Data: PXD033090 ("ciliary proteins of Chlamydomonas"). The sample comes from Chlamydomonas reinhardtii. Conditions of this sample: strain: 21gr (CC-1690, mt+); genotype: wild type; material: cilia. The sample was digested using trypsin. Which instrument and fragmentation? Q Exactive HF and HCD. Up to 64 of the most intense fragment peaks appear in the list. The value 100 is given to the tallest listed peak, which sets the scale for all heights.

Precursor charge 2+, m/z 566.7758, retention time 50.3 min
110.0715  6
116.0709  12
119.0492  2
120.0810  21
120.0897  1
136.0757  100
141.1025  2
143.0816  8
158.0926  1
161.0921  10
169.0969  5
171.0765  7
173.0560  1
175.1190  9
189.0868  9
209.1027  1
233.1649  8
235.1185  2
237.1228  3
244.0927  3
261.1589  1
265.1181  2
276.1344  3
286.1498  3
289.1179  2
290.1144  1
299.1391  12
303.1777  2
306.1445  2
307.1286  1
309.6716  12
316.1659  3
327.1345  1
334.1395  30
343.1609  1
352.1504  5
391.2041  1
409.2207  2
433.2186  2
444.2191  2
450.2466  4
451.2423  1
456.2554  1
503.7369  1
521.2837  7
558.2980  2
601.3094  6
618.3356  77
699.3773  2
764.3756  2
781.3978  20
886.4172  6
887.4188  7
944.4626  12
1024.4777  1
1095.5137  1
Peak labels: 120.0810 immonium F; 136.0757 immonium Y; 141.1025 int(PA-CO); 158.0926 y1-NH3; 161.0921 a2; 169.0969 int(PA); 171.0765 b2-H2O; 175.1190 y1; 189.0868 b2; 237.1228 int(TY-CO); 265.1181 int(TY); 276.1344 int(FQ); 286.1498 y2-NH3; 299.1391 int(YY-CO); 303.1777 y2; 309.6716 y5 2+; 316.1659 int(PAF); 327.1345 int(YY); 334.1395 b3-H2O; 352.1504 b3; 391.2041 y6 2+; 433.2186 y3-NH3; 450.2466 y3; 521.2837 y4; 601.3094 y5-NH3; 618.3356 y5; 764.3756 y6-NH3; 781.3978 y6; 944.4626 y7
Leading candidate: STYYPAFQR
Match confidence: 0.99
Modified residues: none
Theoretical neutral mass: 1131.5349 Da
Matched intensity: 83%
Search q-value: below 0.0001
Order taken from the database: S1-T2